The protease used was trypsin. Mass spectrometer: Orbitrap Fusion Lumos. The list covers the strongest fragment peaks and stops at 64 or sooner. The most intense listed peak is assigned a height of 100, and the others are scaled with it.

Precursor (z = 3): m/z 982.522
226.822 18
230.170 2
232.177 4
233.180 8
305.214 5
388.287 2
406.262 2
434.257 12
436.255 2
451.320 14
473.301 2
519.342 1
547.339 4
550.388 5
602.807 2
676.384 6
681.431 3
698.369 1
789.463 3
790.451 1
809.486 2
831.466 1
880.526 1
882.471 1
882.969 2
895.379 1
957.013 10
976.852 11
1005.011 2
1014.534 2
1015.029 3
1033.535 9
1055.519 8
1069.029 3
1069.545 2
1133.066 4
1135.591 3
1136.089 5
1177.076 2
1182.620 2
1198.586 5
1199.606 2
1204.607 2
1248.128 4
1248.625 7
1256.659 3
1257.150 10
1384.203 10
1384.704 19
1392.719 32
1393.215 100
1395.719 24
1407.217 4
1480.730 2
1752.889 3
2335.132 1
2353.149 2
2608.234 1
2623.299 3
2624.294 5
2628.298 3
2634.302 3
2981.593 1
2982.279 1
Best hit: [+304.2071]-EIELEDK[+304.2071]FENMGAQMVK[+304.2071] + a sodium ion in place of a proton (+21.982 Da) (site open)
Confidence: high
Alternative assignments: none
Precursor neutral mass: 2944.544 Da
Marked peaks:
305.21 → whole tag
406.26 → a(1)+
434.26 → b(1)+
451.32 → y(1)+
519.34 → a(2)+
547.34 → b(2)+
550.39 → y(2)+
676.38 → b(3)+
681.43 → y(3)+
789.46 → b(4)+
809.49 → y(4)+
880.53 → y(5)+
882.47 → b(9)++
882.97 → b(9)++ M+1
957.01 → y(11)++
976.85 → parent-NH3+++
1005.01 → b(11)++
1014.53 → y(12)++
1015.03 → y(12)++ M+1
1033.54 → b(6)+
1069.03 → b(13)++
1133.07 → b(14)++
1135.59 → y(14)++
1136.09 → y(14)++ M+1
1182.62 → y(8)+
1198.59 → b(15)++
1248.13 → b(16)++
1248.63 → b(16)++ M+1
1256.66 → y(16)++
1480.73 → y(10)+